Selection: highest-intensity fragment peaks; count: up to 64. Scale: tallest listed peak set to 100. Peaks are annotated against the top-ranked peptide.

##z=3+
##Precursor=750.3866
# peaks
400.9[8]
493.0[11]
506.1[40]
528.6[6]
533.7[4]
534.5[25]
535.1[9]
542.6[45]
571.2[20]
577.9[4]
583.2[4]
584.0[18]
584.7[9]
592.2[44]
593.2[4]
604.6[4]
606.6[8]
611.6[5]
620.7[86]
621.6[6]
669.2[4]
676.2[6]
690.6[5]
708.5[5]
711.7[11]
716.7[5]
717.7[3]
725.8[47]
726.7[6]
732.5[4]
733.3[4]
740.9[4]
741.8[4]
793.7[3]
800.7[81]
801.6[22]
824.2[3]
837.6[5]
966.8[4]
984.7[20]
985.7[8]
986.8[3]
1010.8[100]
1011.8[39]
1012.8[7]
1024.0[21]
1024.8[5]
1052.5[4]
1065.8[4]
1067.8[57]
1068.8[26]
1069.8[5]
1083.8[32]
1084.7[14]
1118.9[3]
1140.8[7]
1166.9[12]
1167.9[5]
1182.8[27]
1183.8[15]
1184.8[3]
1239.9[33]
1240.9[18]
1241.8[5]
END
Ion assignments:
400.9 → y8 2+
493.0 → b9 2+
506.1 → y10 2+
534.5 → y11 2+
542.6 → b10 2+
584.0 → y12 2+
592.2 → b11 2+
604.6 → y6
620.7 → b12 2+
669.2 → b13 2+
690.6 → b7-H2O
708.5 → b7
725.8 → b14 2+
800.7 → y8
801.6 → y8 isotope
837.6 → b8
984.7 → b9
985.7 → b9 isotope
1010.8 → y10
1011.8 → y10 isotope
1024.0 → b20 2+
1052.5 → b21 2+
1065.8 → b10-H2O
1067.8 → y11 or y21 2+
1083.8 → b10
1084.7 → b10 isotope
1166.9 → y12
1167.9 → y12 isotope
1182.8 → b11
1183.8 → b11 isotope
1239.9 → b12
1240.9 → b12 isotope
Proposed sequence: DVGHAEVEFVVGPIPVDDGIGK
P(correct): 0.99
Mods: none
Monoisotopic mass: 2248.1376 Da
Precursor error: +0.2 ppm
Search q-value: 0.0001
Neutral mass: 2248.138 Da
Residues the ladder does not order: D1-V7, P15-V16, D17-I20

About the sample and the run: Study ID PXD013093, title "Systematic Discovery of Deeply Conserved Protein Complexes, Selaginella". This sample is of Selaginella moellendorffii origin. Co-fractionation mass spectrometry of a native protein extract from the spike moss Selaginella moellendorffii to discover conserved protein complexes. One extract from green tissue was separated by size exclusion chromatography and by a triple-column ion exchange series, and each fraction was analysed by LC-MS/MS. Recorded for this sample: run type: fraction series; material: green tissue; extract: native protein extract, size exclusion chromatography; fraction: SEC fraction 20. The proteins had been digested by trypsin. MS/MS acquired on Orbitrap Fusion Lumos. MS2 resolution: low (0.5 m/z tolerance).